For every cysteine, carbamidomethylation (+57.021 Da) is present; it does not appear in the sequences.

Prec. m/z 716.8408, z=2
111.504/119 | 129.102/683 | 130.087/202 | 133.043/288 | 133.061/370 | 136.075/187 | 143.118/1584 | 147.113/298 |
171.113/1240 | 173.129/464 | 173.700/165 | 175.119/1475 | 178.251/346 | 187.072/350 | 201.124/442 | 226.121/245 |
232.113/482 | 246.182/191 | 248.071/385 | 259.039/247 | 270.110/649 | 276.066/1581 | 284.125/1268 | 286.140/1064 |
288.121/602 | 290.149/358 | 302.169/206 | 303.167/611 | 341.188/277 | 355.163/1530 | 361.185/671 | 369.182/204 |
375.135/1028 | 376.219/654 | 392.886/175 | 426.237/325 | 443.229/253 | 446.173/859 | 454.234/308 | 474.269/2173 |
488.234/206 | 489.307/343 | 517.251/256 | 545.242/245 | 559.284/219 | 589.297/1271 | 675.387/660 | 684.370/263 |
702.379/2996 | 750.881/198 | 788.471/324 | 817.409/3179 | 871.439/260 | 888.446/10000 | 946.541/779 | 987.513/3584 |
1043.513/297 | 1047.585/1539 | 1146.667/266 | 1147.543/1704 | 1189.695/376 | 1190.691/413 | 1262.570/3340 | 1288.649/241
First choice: AVDCVADLDLADR
Est. probability: 99%
Modified residues: only the fixed ones; Formula: C58H97N17O23S; Monoisotopic mass: 1431.6664 Da; Error: +0.5 ppm; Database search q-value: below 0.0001; Protein: DNA replication licensing factor MCM3 (mcm-3, Q9XVR7); Residues: 221-233; Order taken from the database: A1-V2
Fragment assignments:
  175.119 y1
  290.149 y2
  361.185 y3
  474.269 y4
  589.297 y5
  702.379 y6
  817.409 y7
  888.446 y8
  987.513 y9
  1147.543 y10
  1262.570 y11
  171.113 b2
  286.140 b3
  446.173 b4
  545.242 b5
  684.370 y6-H2O
  143.118 a2
  248.071 DC-CO internal
  276.066 DC internal
  375.135 VDC internal
  133.043 Imm-C(cam)
Probably co-isolated: GETVTGTIWITQK/2 at m/z 717.39, with y1 147.113, b2 187.072, b3 288.121, y3 376.219, b5 488.234, y4 489.307, y5 675.387, y6 788.471, y8 946.541, y9 1047.585

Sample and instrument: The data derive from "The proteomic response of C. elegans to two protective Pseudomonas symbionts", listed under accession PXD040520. Material from Caenorhabditis elegans was analysed. Proteolytic enzyme: trypsin. Mass spectrometer Orbitrap Fusion Lumos, fragmentation HCD.